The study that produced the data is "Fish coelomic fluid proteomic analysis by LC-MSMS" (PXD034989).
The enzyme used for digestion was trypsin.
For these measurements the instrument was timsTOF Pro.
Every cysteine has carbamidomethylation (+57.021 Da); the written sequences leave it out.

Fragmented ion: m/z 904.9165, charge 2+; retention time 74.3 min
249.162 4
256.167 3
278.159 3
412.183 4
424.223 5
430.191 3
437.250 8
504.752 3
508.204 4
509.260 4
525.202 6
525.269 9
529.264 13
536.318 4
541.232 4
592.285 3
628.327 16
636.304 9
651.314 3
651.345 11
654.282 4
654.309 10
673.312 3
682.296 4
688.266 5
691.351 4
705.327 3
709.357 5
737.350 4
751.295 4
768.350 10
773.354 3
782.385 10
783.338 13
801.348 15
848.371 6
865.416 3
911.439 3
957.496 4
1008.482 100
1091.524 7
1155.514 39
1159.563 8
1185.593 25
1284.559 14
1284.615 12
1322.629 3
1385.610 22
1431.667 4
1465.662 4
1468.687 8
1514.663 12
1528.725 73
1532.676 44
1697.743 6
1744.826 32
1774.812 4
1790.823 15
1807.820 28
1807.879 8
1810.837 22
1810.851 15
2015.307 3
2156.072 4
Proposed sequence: LYFTEM[+15.9949]PEMDVYVR
ID confidence: high, 99%
Modified residues: oxidation on M6
Formula: C82H121N17O25S2
Matched intensity: 48%
From protein: Heme-binding protein 1 (soul5l, A0A8C9WRI0)
Neutral mass: 1807.818 Da
Peak labels:
249.162 4 a(2)
256.167 3 ?
278.159 3 ?
412.183 4 ?
424.223 5 b(3)
430.191 3 ?
437.250 8 y(3)
504.752 3 ?
508.204 4 ?
509.260 4 ?
525.202 6 int FTEM[+15.9949]
525.269 9 b(4)
529.264 13 ?
536.318 4 y(4)
541.232 4 int YFTE
592.285 3 ?
628.327 16 ?
636.304 9 b(5)-18
651.314 3 ?
651.345 11 y(5)
654.282 4 ?
654.309 10 b(5)
673.312 3 ?
682.296 4 ?
688.266 5 ?
691.351 4 ?
705.327 3 ?
709.357 5 ?
737.350 4 b(6)-64
751.295 4 ?
768.350 10 ?
773.354 3 a(6)
782.385 10 y(6)
783.338 13 b(6)-18
801.348 15 b(6)
848.371 6 y(13)(2+)
865.416 3 ?
911.439 3 ?
957.496 4 ?
1008.482 100 y(8)
1091.524 7 y(9)-64
1155.514 39 y(9)
1159.563 8 ?
1185.593 25 ?
1284.559 14 y(10)
1284.615 12 ?
1322.629 3 ?
1385.610 22 y(11)
1431.667 4 ?
1465.662 4 ?
1468.687 8 ?
1514.663 12 y(12)-18
1528.725 73 ?
1532.676 44 y(12)
1697.743 6 ?
1744.826 32 ?
1774.812 4 ?
1790.823 15 ?
1807.820 28 ?
1807.879 8 ?
1810.837 22 ?
1810.851 15 ?
2015.307 3 ?
2156.072 4 ?